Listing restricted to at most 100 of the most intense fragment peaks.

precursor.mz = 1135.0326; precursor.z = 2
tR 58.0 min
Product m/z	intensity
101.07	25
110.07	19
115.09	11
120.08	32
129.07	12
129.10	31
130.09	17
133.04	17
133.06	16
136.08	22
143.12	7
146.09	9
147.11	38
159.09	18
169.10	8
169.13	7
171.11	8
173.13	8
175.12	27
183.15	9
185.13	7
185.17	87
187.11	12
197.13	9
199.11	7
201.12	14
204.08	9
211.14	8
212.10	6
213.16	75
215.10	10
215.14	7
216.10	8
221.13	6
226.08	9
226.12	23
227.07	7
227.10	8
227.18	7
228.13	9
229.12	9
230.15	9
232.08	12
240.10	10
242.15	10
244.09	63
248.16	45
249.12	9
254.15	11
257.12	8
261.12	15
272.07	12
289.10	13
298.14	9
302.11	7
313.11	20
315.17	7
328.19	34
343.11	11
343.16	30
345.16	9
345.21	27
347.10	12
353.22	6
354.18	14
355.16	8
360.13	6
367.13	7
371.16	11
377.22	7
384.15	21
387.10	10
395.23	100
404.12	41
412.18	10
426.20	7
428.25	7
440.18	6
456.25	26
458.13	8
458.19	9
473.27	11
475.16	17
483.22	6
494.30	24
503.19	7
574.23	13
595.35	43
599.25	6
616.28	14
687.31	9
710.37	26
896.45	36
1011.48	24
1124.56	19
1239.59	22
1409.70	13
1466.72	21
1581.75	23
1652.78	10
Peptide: IVDQC(+57.02)AN(+0.98)GGLDLDWDTVFTK selected as M+1
Chance of being right: 90%
Modifications: carbamidomethylation on C5 and deamidation on N7; Molecular formula: C99H150N24O35S; Monoisotopic mass: 2267.0416 Da; Matched intensity: 69%; Bonds covered: 17 of 19; Observed mass: 2268.051 Da (M+1 peak)
Peak annotations:
147.11,y1
248.16,y2
395.23,y3
494.30,y4
595.35,y5
710.37,y6
896.45,y7
1011.48,y8
1124.56,y9
1239.59,y10
1409.70,y12
1466.72,y13
1581.75,y14
1652.78,y15
213.16,b2
328.19,b3
456.25,b4
616.28,b5
687.31,b6
129.10,y1-H2O
130.09,y1-NH3
230.15,y2-H2O
377.22,y3-H2O
599.25,b5-NH3
185.17,a2
428.25,a4
143.12,int. GL-CO
171.11,int. GL
173.13,int. TV-CO
187.11,int. VD-CO
201.12,int. TV
204.08,int. C(+57.02)A-CO
215.10,int. VD
216.10,int. DQ-CO
221.13,int. FT-CO
228.13,int. GGL
229.12,int. LD
232.08,int. C(+57.02)A
244.09,int. DQ
249.12,int. FT
289.10,int. QC(+57.02)
302.11,int. DW
343.16,int. VDQ
347.10,int. C(+57.02)AN(+0.98)
360.13,int. QC(+57.02)A
404.12,int. DQC(+57.02)
475.16,int. DQC(+57.02)A
503.19,int. VDQC(+57.02)
101.07,imm Q
120.08,imm F
133.04,imm C(cam)
159.09,imm W

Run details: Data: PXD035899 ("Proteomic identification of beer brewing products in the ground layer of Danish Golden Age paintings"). The sample: material: painting ground layer (canvas). Proteins were digested with trypsin. Fragmentation by HCD; spectra measured on Q Exactive HF.